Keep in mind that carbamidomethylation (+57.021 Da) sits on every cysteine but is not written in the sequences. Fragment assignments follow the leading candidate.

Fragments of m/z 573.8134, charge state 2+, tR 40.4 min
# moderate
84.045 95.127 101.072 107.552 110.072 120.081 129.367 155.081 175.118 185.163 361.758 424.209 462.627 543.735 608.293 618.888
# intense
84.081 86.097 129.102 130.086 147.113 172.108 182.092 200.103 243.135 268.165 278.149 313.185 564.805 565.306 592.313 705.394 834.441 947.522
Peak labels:
84.045: immonium E-H2O
84.081: immonium K-NH3
86.097: immonium L/I
101.072: a1
129.102: y1-H2O
130.086: y1-NH3
147.113: y1
172.108: a2
182.092: b2-H2O
200.103: b2
243.135: internal IE
278.149: y2
313.185: b3
564.805: p-H2O++
565.306: p-NH3++
592.313: y5
705.394: y6
834.441: y7
947.522: y8
Peptide call: QAIEIGKEMK
Chance of being right: 0.99
PTMs: none
Molecular formula: C49H87N13O16S
Error: +0.7 ppm
Intensity explained: 74%
Measured neutral mass: 1145.612 Da
Order not fixed by the main ion series: Q1-A2, G6-E8

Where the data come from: Sample species: Bacillus atrophaeus ATCC 9372. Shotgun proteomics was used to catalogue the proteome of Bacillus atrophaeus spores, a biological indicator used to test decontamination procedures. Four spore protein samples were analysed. Conditions of this sample: strain: ATCC 9372; material: spores; extract: SDS-PAGE single band, trypsin digest. The digesting enzyme was trypsin. These spectra were measured on Q Exactive HF.